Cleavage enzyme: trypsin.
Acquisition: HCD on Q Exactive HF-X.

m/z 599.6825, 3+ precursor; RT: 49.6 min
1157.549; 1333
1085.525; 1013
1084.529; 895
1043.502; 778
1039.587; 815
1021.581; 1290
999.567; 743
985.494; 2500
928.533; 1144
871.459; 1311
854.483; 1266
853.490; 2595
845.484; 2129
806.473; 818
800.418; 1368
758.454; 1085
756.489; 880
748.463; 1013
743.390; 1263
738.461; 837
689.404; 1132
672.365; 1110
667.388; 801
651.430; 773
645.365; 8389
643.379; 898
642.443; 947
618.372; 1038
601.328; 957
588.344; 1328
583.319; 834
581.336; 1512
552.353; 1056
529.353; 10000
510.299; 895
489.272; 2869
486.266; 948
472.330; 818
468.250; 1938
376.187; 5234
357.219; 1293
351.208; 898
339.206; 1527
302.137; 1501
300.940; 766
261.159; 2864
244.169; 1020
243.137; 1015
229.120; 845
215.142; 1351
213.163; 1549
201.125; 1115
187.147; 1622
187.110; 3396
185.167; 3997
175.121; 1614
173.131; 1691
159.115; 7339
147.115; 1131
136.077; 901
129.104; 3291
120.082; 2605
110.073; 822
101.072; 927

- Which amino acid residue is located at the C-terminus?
  It is lysine (K).

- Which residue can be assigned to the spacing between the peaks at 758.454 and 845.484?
  Delta = 87.030; match: serine (S) (residue mass 87.032).

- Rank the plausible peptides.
  1. SVDPIKGGVVSIGVIN(+0.98)GGK 99%

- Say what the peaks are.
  {"y7": 645.365, "a2": 159.115, "y4": 376.187, "b2": 187.110, "y1-H2O": 129.104, "y5": 489.272, "y3": 261.159, "b9": 853.490, "y9": 845.484, "b3": 302.137, "y6": 588.344, "internal-VSIG": 357.219, "b11-H2O": 1021.581, "y1": 147.115, "y8": 758.454, "internal-PIKGGV": 552.353, "y14^2": 643.379, "b11": 1039.587}

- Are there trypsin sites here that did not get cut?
  Missed sites: 1, after K6.